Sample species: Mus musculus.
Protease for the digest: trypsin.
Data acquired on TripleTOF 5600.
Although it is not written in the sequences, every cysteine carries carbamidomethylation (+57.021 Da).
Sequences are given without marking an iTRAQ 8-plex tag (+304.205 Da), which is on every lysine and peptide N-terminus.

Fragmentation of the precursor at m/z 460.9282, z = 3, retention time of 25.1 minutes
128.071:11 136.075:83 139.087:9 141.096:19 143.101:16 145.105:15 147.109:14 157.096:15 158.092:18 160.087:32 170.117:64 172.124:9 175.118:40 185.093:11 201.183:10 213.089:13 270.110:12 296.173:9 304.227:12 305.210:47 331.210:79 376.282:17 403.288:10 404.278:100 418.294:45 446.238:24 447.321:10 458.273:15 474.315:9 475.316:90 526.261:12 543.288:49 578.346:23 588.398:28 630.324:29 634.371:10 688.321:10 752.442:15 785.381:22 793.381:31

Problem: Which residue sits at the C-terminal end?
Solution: Arginine, i.e. R.

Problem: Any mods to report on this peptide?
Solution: No, none.

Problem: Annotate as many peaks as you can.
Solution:
ion	m/z
y1 +R	175.118
y3 +GV	331.210
y4 +D	446.238
y5 +P	543.288
y6 +S	630.324
y7 +Y	793.381
b1 +V	404.278
b2 +A	475.316
b3 +I	588.398
y1-17	158.092
y5-17	526.261
a1	376.282
a2	447.321
internal GV	157.096
internal SP	185.093
internal PD	213.089
internal PDG	270.110
immonium Y	136.075
tag ion	305.210

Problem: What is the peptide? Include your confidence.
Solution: VAIYSPDGVR 99%

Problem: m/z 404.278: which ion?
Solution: The ion b1 accounts for m/z 404.278: the first residue (V), charge 1+.

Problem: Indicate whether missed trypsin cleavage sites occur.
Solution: Missed cleavages: none.